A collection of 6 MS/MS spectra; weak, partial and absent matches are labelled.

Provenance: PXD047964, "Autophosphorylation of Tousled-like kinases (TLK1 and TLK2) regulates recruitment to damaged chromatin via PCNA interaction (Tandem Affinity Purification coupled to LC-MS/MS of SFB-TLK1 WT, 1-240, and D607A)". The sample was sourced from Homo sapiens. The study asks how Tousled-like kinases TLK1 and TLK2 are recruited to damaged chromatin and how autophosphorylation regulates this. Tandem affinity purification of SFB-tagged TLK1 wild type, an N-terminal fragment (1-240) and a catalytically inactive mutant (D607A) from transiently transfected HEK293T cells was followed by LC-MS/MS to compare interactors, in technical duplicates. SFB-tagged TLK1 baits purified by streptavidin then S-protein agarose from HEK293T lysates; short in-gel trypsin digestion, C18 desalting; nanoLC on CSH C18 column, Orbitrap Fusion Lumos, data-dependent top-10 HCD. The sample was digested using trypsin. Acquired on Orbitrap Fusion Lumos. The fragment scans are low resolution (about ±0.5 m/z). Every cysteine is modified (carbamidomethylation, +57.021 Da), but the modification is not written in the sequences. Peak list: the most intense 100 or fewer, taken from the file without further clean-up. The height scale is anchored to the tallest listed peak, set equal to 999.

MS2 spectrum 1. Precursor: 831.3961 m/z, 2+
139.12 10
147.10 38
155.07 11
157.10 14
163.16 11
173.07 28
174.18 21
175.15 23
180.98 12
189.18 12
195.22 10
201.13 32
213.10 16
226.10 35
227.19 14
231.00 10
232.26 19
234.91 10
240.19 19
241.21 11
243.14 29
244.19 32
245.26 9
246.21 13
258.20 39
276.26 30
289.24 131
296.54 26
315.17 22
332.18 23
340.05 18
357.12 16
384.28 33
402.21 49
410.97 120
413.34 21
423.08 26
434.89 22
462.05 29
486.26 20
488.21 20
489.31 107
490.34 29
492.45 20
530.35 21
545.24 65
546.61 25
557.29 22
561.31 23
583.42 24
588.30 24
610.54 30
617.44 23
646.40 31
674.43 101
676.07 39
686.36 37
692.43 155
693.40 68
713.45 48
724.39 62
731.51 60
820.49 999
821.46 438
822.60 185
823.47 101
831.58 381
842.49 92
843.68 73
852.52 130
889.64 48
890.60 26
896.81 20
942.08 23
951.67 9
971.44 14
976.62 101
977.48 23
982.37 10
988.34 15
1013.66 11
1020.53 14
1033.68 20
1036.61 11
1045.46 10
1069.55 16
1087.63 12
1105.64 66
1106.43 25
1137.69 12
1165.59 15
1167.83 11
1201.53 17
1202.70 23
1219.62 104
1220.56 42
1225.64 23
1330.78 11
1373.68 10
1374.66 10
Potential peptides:
1) AENQNESSQGKSIGGR, 0.99
Modifications: none
Error: +0.7 ppm
Order not fixed by the main ion series: A1-E2, S8-Q9
Ion assignments:
a2	173.07
y1	175.15
b2	201.13
y3	289.24
b3	315.17
y4-H2O	384.28
y4	402.21
y5	489.31
y5 isotope	490.34
b5	557.29
y12++	610.54
y6	617.44
y7	674.43
b6	686.36
y14++	731.51
b8-H2O	842.49
y9	889.64
y9 isotope	890.60
y10	976.62
y10 isotope	977.48
y11	1105.64
y12-NH3	1202.70
y12	1219.62
y12 isotope	1220.56
b13	1373.68
b13 isotope	1374.66

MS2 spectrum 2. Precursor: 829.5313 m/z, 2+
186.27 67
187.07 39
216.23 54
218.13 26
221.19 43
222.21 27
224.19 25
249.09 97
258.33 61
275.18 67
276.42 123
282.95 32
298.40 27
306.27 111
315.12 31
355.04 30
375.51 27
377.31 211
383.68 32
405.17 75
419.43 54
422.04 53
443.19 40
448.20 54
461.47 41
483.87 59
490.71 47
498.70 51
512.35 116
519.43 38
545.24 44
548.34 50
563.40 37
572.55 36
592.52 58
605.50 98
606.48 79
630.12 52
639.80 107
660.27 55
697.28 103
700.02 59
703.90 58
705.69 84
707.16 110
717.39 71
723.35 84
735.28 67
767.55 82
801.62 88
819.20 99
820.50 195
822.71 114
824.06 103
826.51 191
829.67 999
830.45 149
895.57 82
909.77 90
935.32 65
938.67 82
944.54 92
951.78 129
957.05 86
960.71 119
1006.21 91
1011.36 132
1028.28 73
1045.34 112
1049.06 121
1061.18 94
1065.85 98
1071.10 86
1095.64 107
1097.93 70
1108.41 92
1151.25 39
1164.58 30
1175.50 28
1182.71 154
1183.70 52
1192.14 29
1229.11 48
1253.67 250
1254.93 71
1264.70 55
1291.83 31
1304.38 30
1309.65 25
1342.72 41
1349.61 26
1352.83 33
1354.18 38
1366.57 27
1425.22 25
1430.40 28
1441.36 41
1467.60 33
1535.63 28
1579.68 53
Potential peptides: unassigned

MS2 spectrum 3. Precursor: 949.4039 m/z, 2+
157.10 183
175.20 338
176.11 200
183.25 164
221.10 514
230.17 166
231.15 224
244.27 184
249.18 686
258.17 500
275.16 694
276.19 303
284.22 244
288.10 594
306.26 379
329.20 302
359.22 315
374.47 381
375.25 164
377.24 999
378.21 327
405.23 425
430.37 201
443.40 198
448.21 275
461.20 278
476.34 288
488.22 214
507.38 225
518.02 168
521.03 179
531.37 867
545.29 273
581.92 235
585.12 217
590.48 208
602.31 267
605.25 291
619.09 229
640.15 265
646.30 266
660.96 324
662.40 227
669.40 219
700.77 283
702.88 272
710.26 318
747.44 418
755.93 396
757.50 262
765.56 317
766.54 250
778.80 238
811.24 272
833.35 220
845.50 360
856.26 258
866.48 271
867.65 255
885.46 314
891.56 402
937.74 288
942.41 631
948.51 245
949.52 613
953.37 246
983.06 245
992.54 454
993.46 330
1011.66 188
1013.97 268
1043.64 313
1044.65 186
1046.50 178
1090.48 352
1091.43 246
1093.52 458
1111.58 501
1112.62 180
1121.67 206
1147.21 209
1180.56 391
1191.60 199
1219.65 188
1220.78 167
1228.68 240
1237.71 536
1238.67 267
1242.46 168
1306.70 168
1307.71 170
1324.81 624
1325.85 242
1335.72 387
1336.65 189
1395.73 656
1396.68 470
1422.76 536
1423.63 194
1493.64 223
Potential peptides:
1) FTGVASGS[Phospho]TGSTGSCSVGAK, 0.20
2) FTGVASGSTGSTGSCS[Phospho]VGAK, 0.20
3) FTGVASGSTGS[Phospho]TGSCSVGAK, 0.20
4) FTGVASGST[Phospho]GSTGSCSVGAK, 0.15
Ion assignments, assuming the first:
a2	221.10
b2-H2O	231.15
b2	249.18
y3	275.16
b3	306.26
y4	374.47
b4	405.23
y5-H2O	443.40
a5	448.21
y5	461.20
b5	476.34
b6-H2O	545.29
b7-H2O	602.31
y13++	640.15
y8	765.56
y9	866.48
y10	953.37
y12	1111.58
y12 isotope	1112.62
y13-H3PO4	1180.56
y14-H3PO4	1237.71
y14-H3PO4 isotope	1238.67
y15-H3PO4	1324.81
y15-H3PO4 isotope	1325.85
y14	1335.72
y14 isotope	1336.65
y16-H3PO4	1395.73
y16-H3PO4 isotope	1396.68
y15	1422.76
y15 isotope	1423.63
y16	1493.64

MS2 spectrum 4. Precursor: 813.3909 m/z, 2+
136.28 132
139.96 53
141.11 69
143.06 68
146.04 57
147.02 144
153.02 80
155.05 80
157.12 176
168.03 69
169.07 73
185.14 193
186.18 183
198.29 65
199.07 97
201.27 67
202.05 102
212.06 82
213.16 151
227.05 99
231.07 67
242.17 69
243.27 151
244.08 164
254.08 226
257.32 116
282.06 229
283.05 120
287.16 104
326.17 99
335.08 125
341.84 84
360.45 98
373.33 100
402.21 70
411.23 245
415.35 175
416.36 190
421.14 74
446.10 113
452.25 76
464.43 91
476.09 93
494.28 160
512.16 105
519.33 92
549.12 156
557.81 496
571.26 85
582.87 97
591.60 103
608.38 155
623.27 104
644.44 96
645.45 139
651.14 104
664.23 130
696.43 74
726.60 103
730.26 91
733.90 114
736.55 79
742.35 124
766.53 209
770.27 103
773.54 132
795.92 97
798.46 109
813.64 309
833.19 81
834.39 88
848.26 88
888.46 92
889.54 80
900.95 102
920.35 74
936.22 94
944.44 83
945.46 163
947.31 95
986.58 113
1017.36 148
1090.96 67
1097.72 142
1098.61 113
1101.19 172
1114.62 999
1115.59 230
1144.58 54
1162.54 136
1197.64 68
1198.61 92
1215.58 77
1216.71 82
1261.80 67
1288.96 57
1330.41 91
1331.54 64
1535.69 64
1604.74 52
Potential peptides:
1) [Gln->pyro-Glu]-QGIETPEDQNDLRK, 0.98
Modifications: cyclisation to pyroglutamate on the N-terminus
Error: -1.2 ppm
Order not fixed by the main ion series: Q1-G2, N10-D11, L12-R13
Ion assignments:
a2	141.11
y1	147.02
b2	169.07
a3	254.08
b3	282.06
b4	411.23
y3	416.36
b5-H2O	494.28
b5	512.16
y9++	557.81
y10++	608.38
y5	645.45
y6	773.54
y7	888.46
y8	1017.36
y9	1114.62
y9 isotope	1115.59
y10-H2O	1197.64
y10-NH3	1198.61
y10	1215.58

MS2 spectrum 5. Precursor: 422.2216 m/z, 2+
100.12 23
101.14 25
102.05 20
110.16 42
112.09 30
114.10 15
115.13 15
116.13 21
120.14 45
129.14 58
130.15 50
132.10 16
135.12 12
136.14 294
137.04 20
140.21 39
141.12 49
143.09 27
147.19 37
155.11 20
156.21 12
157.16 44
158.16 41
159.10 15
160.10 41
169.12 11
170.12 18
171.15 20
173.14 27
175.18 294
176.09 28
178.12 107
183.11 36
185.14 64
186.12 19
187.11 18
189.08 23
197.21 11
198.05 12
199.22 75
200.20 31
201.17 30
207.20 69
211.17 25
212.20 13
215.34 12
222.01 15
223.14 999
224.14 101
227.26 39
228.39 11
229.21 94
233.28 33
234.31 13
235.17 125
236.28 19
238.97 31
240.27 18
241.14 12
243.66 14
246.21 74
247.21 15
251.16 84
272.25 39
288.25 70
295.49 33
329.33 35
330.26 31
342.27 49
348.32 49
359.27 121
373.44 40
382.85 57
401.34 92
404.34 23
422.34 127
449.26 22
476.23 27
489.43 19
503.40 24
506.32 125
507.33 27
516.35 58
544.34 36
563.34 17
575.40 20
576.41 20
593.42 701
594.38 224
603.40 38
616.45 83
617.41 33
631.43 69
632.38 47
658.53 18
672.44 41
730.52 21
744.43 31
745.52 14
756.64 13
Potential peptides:
1) SYSFIAR, 0.95
Modifications: none
Error: -0.0 ppm
Order not fixed by the main ion series: S1-Y2
Ion assignments:
imm. F	120.14
imm. Y	136.14
y1-H2O	157.16
y1	175.18
a2	223.14
y2-NH3	229.21
y2	246.21
b2	251.16
y3-NH3	342.27
y3	359.27
y4	506.32
y4 isotope	507.33
y5	593.42
y5 isotope	594.38

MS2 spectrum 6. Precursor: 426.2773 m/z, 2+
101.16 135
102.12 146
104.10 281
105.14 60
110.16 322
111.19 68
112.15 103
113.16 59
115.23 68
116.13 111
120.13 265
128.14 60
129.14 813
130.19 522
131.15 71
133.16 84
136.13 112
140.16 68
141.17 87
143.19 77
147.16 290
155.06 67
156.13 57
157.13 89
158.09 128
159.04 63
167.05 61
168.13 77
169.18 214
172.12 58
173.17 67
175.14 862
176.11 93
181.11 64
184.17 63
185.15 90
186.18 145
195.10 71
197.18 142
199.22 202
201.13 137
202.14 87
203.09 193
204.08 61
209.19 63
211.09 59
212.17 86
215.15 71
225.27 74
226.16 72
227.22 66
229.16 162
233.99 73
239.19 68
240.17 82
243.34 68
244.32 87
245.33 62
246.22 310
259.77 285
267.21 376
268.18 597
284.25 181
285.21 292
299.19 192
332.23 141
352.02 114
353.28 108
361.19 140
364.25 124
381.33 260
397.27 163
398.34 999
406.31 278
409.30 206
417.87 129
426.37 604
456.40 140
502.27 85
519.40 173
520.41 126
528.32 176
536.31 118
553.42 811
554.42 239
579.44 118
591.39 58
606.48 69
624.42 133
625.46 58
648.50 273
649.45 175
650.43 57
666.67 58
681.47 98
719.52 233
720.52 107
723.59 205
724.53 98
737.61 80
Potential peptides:
1) KGVLGHLK, 0.90
Modifications: none
Error: +1.4 ppm
Order not fixed by the main ion series: H6-L7
Ion assignments:
a1	101.16
imm. H	110.16
y1-H2O	129.14
y1	147.16
a2	158.09
b2-H2O	168.13
b2-NH3	169.18
b2	186.18
b3-H2O	267.21
b3-NH3	268.18
y5++	284.25
b3	285.21
b4-NH3	381.33
y3	397.27
b4	398.34
y7	723.59
y7 isotope	724.53